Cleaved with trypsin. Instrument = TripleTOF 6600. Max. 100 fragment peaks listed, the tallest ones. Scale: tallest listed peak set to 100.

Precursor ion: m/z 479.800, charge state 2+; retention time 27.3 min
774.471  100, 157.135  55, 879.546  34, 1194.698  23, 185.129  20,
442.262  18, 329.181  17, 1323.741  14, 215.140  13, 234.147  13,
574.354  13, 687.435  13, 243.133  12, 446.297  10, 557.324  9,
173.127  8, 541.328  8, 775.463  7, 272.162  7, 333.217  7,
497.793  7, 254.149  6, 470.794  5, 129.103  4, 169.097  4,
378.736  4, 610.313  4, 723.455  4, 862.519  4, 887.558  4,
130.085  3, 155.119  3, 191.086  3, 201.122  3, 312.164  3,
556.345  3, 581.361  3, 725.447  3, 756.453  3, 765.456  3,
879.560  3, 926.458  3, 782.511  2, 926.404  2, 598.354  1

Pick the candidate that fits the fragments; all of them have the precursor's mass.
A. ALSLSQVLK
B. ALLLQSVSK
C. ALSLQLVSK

Choice C (ALSLQLVSK). How many b and y ions does each candidate match? 6 for A, 6 for B and 10 for C.

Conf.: high, 99%
Annotation:
* 774.471 = y7
* 157.135 = a2
* 185.129 = b2
* 329.181 = int. SLQ
* 215.140 = y4-NH3^2
* 234.147 = y2
* 574.354 = y5
* 687.435 = y6
* 446.297 = y4
* 557.324 = y5-NH3
* 173.127 = int. LS-CO
* 272.162 = b3
* 333.217 = y3
* 254.149 = b3-H2O
* 470.794 = precursor-H2O^2
* 129.103 = y1-H2O
* 378.736 = y7-H2O^2
* 887.558 = y8
* 130.085 = y1-NH3
* 201.122 = int. LS
* 556.345 = y5-H2O
* 725.447 = b7
* 756.453 = y7-H2O